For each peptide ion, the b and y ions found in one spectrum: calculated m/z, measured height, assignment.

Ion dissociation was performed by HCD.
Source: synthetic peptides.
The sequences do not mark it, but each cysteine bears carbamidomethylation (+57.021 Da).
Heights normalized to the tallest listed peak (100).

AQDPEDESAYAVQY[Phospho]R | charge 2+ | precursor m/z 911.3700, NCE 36
175.12 40 <y1>
200.10 37 <b2>
315.13 37 <b3>
418.15 30 <y2>
546.21 51 <y3>
645.28 49 <y4>
716.31 80 <y5>
754.31 12 <y12^2+>
879.38 92 <y6>
950.41 49 <y7>
1037.45 100 <y8>
1166.49 18 <y9>
1281.51 52 <y10>
1507.61 55 <y12>

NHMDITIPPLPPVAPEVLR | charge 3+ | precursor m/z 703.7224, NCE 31
175.12 4 <y1>
252.11 8 <b2>
383.15 5 <b3>
387.27 2 <y3>
413.20 2 <b7^2+>
440.77 17 <y8^2+>
461.73 5 <b8^2+>
489.29 100 <y9^2+>
498.18 6 <b4>
510.25 2 <b9^2+>
611.26 10 <b5>
613.37 13 <y5>
615.32 2 <b11^2+>
642.89 38 <y12^2+>
684.40 11 <y6>
712.31 14 <b6>
783.47 7 <y7>
825.39 25 <b7>
880.53 31 <y8>
977.58 49 <y9>
1019.50 1 <b9>
1090.66 3 <y10>
1132.58 4 <b10>
1187.71 6 <y11>

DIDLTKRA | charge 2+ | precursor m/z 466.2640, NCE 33
229.12 30 <b2>
246.16 5 <y2>
294.70 9 <y5^2+>
344.15 29 <b3>
352.21 43 <y6^2+>
374.25 11 <y3>
408.75 21 <y7^2+>
421.74 3 <b7^2+>
475.30 44 <y4>
588.38 33 <y5>
703.41 100 <y6>

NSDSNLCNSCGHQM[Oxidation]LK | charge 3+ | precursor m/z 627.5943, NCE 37
147.11 38 <y1>
202.08 100 <b2>
260.20 19 <y2>
317.11 33 <b3>
404.14 11 <b4>
407.23 18 <y3>
488.72 14 <y8^2+>
535.29 24 <y4>
545.74 13 <y9^2+>
625.76 42 <y10^2+>
672.35 14 <y5>
682.30 22 <y11^2+>
729.37 33 <y6>
782.84 12 <y13^2+>
889.40 21 <y7>
976.43 30 <y8>
1090.48 24 <y9>
1250.51 12 <y10>

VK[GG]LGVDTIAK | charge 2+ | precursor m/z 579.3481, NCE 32
147.11 8 <y1>
218.15 17 <y2>
331.23 4 <y3>
342.21 14 <b2>
414.23 2 <b7^2+>
432.28 9 <y4>
455.30 9 <b3>
512.32 2 <b4>
529.81 22 <y9^2+>
547.31 8 <y5>
611.39 3 <b5>
646.38 5 <y6>
703.40 55 <y7>
726.41 2 <b6>
816.48 100 <y8>
827.46 10 <b7>
940.55 4 <b8>
1011.58 1 <b9>
1058.62 9 <y9>

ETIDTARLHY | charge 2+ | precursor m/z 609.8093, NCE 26
182.08 71 <y1>
231.10 68 <b2>
319.14 32 <y2>
344.18 2 <b3>
380.71 17 <y6^2+>
432.22 7 <y3>
438.22 10 <y7^2+>
459.21 8 <b4>
494.76 59 <y8^2+>
519.27 96 <b9^2+>
545.29 37 <y9^2+>
588.33 14 <y4>
659.36 23 <y5>
760.41 49 <y6>
787.39 12 <b7>
875.44 100 <y7>
900.48 45 <b8>
988.52 52 <y8>

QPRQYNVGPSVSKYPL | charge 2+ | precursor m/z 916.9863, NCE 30
229.15 53 <y2>
392.22 20 <y3>
657.33 8 <b12^2+>
721.38 14 <b13^2+>
787.38 7 <b6>
802.91 100 <b14^2+>
851.44 8 <b15^2+>
886.45 19 <b7>
943.47 14 <b8>
947.52 4 <y9>
1127.56 6 <b10>
1226.63 21 <b11>
1313.66 14 <b12>
1441.75 18 <b13>
1604.82 8 <b14>

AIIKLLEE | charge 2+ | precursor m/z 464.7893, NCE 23
148.06 24 <y1>
185.13 38 <b2>
277.10 5 <y2>
298.21 3 <b3>
372.73 5 <y6^2+>
390.19 1 <y3>
429.27 3 <y7^2+>
503.27 3 <y4>
539.39 5 <b5>
631.37 17 <y5>
652.48 13 <b6>
744.45 100 <y6>
781.52 19 <b7>
857.53 2 <y7>

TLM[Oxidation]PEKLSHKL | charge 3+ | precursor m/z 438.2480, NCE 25
132.10 6 <y1>
215.14 17 <b2>
260.20 5 <y2>
299.19 2 <y5^2+>
362.17 4 <b3>
363.24 2 <y6^2+>
397.26 2 <y3>
415.23 2 <b7^2+>
427.76 1 <y7^2+>
476.28 47 <y8^2+>
549.80 100 <y9^2+>
591.32 3 <b10^2+>
597.37 3 <y5>
606.34 16 <y10^2+>
725.47 2 <y6>
854.51 2 <y7>
951.56 7 <y8>

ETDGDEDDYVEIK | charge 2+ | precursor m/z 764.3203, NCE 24
147.11 64 <y1>
231.10 39 <b2>
260.20 71 <y2>
346.12 8 <b3>
389.24 92 <y3>
403.15 5 <b4>
488.31 47 <y4>
518.17 14 <b5>
563.25 5 <y9^2+>
591.76 6 <y10^2+>
647.22 4 <b6>
649.28 21 <y11^2+>
651.37 34 <y5>
699.80 19 <y12^2+>
762.24 4 <b7>
766.40 49 <y6>
877.27 4 <b8>
881.43 100 <y7>
1010.47 97 <y8>
1040.33 5 <b9>
1125.49 39 <y9>
1139.40 8 <b10>
1182.52 60 <y10>
1268.44 6 <b11>
1297.54 87 <y11>
1381.53 4 <b12>

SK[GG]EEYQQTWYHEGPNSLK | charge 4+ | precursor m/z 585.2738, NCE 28
147.11 22 <y1>
230.11 7 <b3^2+>
260.20 6 <y2>
330.18 18 <b2>
347.23 5 <y3>
376.17 9 <b5^2+>
440.20 16 <b6^2+>
441.23 18 <y8^2+>
459.22 25 <b3>
522.76 37 <y9^2+>
558.32 6 <y5>
588.26 71 <b4>
615.35 28 <y6>
615.80 46 <y10^2+>
666.32 100 <y11^2+>
730.35 70 <y12^2+>
744.39 32 <y7>
751.33 49 <b5>
794.38 12 <y13^2+>
875.91 8 <y14^2+>
879.38 11 <b6>
881.45 30 <y8>
1044.51 21 <y9>
1230.59 9 <y10>

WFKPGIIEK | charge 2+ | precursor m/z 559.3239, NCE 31
147.11 13 <y1>
328.70 3 <y6^2+>
334.15 12 <b2>
389.24 8 <y3>
392.75 8 <y7^2+>
462.25 2 <b3>
466.28 2 <y8^2+>
502.32 2 <y4>
656.40 100 <y6>
729.41 4 <b6>
784.49 45 <y7>
842.49 5 <b7>
931.56 21 <y8>
971.53 3 <b8>

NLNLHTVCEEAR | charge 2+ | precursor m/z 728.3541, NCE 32
175.12 18 <y1>
228.13 70 <b2>
246.16 33 <y2>
342.18 42 <b3>
375.20 8 <y3>
455.26 10 <b4>
501.23 25 <y8^2+>
504.24 7 <y4>
557.77 8 <y9^2+>
592.32 10 <b5>
614.79 20 <y10^2+>
664.27 28 <y5>
671.33 6 <y11^2+>
693.37 5 <b6>
763.34 30 <y6>
792.44 4 <b7>
864.39 100 <y7>
1001.45 98 <y8>
1081.51 3 <b9>
1114.53 27 <y9>
1210.55 8 <b10>
1228.57 29 <y10>

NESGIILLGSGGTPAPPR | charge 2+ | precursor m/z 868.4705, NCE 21
175.12 1 <y1>
244.09 7 <b2>
272.17 2 <y2>
331.12 2 <b3>
369.22 48 <y3>
388.15 8 <b4>
501.23 23 <b5>
537.31 28 <y5>
614.31 22 <b6>
638.36 8 <y6>
695.38 9 <y7>
727.40 22 <b7>
746.93 5 <y16^2+>
752.40 21 <y8>
839.44 23 <y9>
840.48 31 <b8>
896.46 100 <y10>
984.54 8 <b10>
1009.54 40 <y11>
1041.56 2 <b11>
1098.58 5 <b12>
1122.63 40 <y12>
1199.63 13 <b13>
1235.71 33 <y13>
1348.79 3 <y14>
1367.72 19 <b15>
1405.82 4 <y15>
1492.85 3 <y16>